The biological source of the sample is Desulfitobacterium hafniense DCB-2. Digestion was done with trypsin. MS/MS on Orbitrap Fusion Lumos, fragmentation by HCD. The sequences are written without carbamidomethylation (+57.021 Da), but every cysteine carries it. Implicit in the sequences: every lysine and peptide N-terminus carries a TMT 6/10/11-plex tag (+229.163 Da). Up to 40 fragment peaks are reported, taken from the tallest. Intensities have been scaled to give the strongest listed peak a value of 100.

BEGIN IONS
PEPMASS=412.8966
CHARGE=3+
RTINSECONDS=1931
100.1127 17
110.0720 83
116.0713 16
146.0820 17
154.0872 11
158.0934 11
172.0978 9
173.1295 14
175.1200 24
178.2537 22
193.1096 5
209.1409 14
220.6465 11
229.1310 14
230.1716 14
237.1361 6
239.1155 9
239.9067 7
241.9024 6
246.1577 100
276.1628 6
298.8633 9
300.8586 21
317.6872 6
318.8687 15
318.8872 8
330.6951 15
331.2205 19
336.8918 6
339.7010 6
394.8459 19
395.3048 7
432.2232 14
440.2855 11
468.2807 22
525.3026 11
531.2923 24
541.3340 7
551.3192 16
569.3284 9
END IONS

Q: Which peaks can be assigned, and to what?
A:
* 246.1577 = y2
* 110.0720 = immonium H
* 175.1200 = y1
* 531.2923 = y5
* 468.2807 = b2
* 331.2205 = b1
* 551.3192 = b3-H2O
* 230.1716 = tag ion
* 432.2232 = y4
* 209.1409 = internal HV-CO
* 229.1310 = y2-NH3
* 440.2855 = a2
* 158.0934 = y1-NH3
* 569.3284 = b3
* 239.1155 = internal HT
* 541.3340 = a3
* 237.1361 = internal HV
* 276.1628 = b3-H2O 2+

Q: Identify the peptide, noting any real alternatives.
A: THTHVADAR (99%)

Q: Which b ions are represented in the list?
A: b1, b2 and b3.

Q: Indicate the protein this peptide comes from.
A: Cobalt-precorrin-5B C(1)-methyltransferase (cbiD, Q24Q31), residues 277 to 285.

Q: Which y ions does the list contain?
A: y1, y2, y4 and y5.

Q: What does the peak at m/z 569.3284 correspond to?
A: The peak at m/z 569.3284 belongs to b3, i.e. the first 3 residues (THT), charge 1+.